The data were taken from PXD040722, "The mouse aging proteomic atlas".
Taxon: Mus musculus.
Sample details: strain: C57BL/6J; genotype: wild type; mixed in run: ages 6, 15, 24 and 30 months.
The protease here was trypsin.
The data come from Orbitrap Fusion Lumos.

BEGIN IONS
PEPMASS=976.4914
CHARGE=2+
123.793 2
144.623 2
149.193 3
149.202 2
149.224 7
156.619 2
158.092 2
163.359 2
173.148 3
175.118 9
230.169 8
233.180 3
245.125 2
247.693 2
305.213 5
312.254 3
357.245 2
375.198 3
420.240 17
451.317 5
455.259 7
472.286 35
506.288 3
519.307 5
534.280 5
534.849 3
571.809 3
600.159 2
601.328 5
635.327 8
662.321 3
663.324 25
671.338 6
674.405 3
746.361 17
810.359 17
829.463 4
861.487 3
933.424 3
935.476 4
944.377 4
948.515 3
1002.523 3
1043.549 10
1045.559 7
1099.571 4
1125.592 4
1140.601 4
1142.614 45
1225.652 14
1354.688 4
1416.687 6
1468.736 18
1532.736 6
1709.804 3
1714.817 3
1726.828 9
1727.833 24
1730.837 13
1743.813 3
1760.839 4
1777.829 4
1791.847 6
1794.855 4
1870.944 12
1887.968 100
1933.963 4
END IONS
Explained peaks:
175.118 y1 +R
472.286 y4 +PLS
601.328 y5 +E
861.487 y7 +FI
948.515 y8 +S
1045.559 y9 +P
1142.614 y10 +P
571.809 y10 2+
1532.736 y13 +NEM(ox)
420.240 b1 +(tmtpro)-D
534.280 b2 +N
663.324 b3 +E
810.359 b4 +M(ox)
158.092 y1-NH3
245.125 y2-NH3
455.259 y4-NH3
1125.592 y10-NH3
1225.652 y11-CH4SO
1354.688 y12-CH4SO
1468.736 y13-CH4SO
746.361 b4-CH4SO
1416.687 b10-CH4SO
1760.839 b13-NH3
506.288 a2
635.327 a3
671.338 internal-PPSFIE
305.213 whole tag
Ranking: {"(tmtpro)-DNEM(ox)PPSFIEPLSR": "99%"}
Molecular formula: C79[13C]7H135N19[15N]2O28S
Mass error: +0.0 ppm
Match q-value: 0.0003
Measured neutral mass: 1950.968 Da